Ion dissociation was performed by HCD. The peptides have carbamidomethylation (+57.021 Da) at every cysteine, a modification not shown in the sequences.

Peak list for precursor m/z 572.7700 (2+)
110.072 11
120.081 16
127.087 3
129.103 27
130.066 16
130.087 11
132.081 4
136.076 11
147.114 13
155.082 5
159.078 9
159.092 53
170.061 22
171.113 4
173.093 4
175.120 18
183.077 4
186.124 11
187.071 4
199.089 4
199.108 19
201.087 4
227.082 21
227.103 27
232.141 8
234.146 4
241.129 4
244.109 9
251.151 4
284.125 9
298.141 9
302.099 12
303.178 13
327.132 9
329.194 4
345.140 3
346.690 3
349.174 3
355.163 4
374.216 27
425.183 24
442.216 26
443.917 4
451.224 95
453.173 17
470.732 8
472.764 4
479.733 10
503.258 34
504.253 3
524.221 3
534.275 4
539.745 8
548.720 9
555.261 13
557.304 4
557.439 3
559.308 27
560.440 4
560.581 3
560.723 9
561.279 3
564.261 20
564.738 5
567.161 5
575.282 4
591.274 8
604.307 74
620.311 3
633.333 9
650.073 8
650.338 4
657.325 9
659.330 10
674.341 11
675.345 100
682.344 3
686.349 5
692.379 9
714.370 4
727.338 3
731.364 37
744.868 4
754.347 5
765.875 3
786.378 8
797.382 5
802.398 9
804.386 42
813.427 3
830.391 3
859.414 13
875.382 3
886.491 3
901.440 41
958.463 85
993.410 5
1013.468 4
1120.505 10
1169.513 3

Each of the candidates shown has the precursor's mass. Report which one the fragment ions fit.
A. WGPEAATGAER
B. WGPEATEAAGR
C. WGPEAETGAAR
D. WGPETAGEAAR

Final answer: B, WGPEATEAAGR.

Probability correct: 0.90
Assigned peaks: 127.087 [int(GP-CO)], 155.082 [int(GP)], 159.092 [immonium W], 173.093 [int(AT)], 175.120 [y1], 183.077 [int(EA-H2O)], 199.108 [int(PE-CO)], 201.087 [int(EA)], 227.103 [int(PE)], 232.141 [y2], 244.109 [b2], 284.125 [int(GPE)], 298.141 [int(PEA)], 303.178 [y3], 355.163 [int(GPEA)], 374.216 [y4], 442.216 [y9-H2O^2], 451.224 [y9^2], 470.732 [y10-H2O^2], 479.733 [y10^2], 503.258 [y5], 564.261 [prec-NH3^2], 604.307 [y6], 675.345 [y7], 786.378 [y8-H2O], 804.386 [y8], 901.440 [y9], 958.463 [y10]